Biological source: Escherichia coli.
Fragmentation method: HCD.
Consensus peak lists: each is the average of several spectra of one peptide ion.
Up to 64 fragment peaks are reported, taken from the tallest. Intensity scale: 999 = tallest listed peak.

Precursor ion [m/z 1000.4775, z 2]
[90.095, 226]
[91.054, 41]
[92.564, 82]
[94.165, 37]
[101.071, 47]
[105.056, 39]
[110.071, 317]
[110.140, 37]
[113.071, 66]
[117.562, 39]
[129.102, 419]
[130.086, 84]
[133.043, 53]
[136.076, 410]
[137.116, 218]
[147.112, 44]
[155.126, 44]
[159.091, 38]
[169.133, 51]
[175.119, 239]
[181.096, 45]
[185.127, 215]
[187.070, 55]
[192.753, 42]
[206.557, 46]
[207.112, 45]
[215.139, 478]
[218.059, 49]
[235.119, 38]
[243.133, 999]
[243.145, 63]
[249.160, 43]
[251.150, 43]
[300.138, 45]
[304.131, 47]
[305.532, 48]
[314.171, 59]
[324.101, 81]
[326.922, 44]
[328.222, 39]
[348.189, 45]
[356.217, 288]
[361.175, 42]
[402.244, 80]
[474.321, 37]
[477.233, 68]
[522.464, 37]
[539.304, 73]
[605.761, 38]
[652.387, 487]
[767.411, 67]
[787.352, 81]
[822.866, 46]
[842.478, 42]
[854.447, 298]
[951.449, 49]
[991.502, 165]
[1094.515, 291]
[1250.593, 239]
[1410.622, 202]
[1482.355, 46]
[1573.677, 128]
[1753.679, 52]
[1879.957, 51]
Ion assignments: 175.119 is y1, 402.244 is y3, 539.304 is y4, 652.387 is y5, 767.411 is y6, 854.447 is y7, 991.502 is y8, 1094.515 is y9, 1250.593 is y11, 1410.622 is y12, 1573.677 is y13, 787.352 is y13++, 822.866 is y14++, 243.133 is b2, 356.217 is b3, 215.139 is a2, 328.222 is a3, 185.127 is int(IA), 218.059 is int(C[Carbamidomethyl]G), 251.150 is int(LH), 314.171 is int(EIA), 324.101 is int(YC[Carbamidomethyl]), 348.189 is int(IAY), 477.233 is int(EIAY), 101.071 is Imm-Q, 110.071 is Imm-H, 133.043 is Imm-C(cam), 136.076 is Imm-Y
Ranked matches:
  IEIAYC[Carbamidomethyl]GVCHSDLHQVR (almost certain, 99%)
Calculated mass: 1998.9404 Da
Order taken from the database: I1-E2, G7-V8, Q15-V16